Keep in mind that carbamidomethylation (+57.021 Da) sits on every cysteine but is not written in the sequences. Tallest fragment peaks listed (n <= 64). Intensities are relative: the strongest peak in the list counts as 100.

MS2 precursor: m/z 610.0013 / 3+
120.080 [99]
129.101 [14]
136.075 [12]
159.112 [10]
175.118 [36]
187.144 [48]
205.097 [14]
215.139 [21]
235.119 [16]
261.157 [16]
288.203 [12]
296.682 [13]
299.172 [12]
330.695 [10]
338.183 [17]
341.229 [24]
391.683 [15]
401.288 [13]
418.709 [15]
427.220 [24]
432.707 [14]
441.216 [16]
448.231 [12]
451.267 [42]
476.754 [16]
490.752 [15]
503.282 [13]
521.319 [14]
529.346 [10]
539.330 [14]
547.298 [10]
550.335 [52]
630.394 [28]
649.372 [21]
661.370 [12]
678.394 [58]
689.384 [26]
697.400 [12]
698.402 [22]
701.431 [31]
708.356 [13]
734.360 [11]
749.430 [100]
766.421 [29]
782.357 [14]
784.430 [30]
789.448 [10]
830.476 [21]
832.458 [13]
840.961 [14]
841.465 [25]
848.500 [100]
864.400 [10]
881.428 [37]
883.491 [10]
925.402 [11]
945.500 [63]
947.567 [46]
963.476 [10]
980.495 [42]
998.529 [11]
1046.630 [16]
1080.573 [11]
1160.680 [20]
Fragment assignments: y6 = 749.430, y7 = 848.500, F immonium = 120.080, y5 = 678.394, y4 = 550.335, y8 = 947.567, y3 = 451.267, b9 = 980.495, b8 = 881.428, y1 = 175.118, y12-17^2 = 689.384, y15^2 iso1 = 841.465, y11^2 = 649.372, y10 = 1160.680, y2 = 338.183, y9 = 1046.630, b8^2 = 441.216, internal-PH = 235.119, b9^2 = 490.752, b7^2 = 391.683, y15^2 = 840.961, b2 = 205.097, b8-17^2 = 432.707, b7 = 782.357, y15-17^2 = 832.458, internal-VAQ = 299.172, Y immonium = 136.075, internal-PHNV = 448.231, y5-17 = 661.370, internal-PHNVV = 547.298, b9-17 = 963.476, b8-17 = 864.400
What it could be:
- FGQTPHNVVVAQVLYR	very strong, 99%
Molecular formula: C84H130N24O22
Monoisotopic mass: 1826.9792 Da
Intensity explained: 61%
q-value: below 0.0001
Precursor neutral mass: 1826.982 Da
Order not fixed by the main ion series: Q3-P5

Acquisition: This one is from Lathyrus oleraceus. Sample conditions: material: chloroplast membrane fraction; extract: sucrose gradient membrane fraction, in-gel tryptic digest. The protein sample was treated with trypsin for digestion. Data were collected on Orbitrap Eclipse.